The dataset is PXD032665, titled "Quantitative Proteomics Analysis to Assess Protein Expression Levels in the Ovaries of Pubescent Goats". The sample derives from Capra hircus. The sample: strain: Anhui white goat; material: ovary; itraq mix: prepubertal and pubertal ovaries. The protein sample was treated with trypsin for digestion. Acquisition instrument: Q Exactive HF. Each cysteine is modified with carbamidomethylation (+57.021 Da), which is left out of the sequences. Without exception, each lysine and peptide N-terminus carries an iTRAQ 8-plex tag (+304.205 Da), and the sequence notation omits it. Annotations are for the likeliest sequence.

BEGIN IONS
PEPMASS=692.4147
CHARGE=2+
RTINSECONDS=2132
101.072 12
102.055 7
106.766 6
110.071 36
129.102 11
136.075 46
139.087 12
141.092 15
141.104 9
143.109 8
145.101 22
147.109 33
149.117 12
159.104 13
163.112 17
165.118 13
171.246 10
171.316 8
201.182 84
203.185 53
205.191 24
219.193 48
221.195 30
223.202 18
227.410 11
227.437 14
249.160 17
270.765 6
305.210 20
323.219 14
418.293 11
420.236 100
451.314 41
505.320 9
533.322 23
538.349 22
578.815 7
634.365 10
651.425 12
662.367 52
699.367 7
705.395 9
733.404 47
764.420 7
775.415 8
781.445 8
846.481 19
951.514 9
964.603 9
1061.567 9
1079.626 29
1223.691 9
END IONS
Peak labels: [(420.236, "b1"), (662.367, "b3"), (733.404, "b4"), (451.314, "y1"), (533.322, "b2"), (538.349, "y2"), (305.210, "cleaved tag"), (846.481, "b5"), (651.425, "y3"), (634.365, "a3"), (505.320, "a2"), (964.603, "y6"), (102.055, "immonium E")]
Ranked matches:
  DLEALSK, near certain
Molecular formula: C47[13C]14H106N14[15N]2O19
Calculated mass: 1382.8231 Da
Intensity explained: 34%
Bond coverage: 6 of 6
Neutral mass: 1382.815 Da
Residues the ladder does not order: none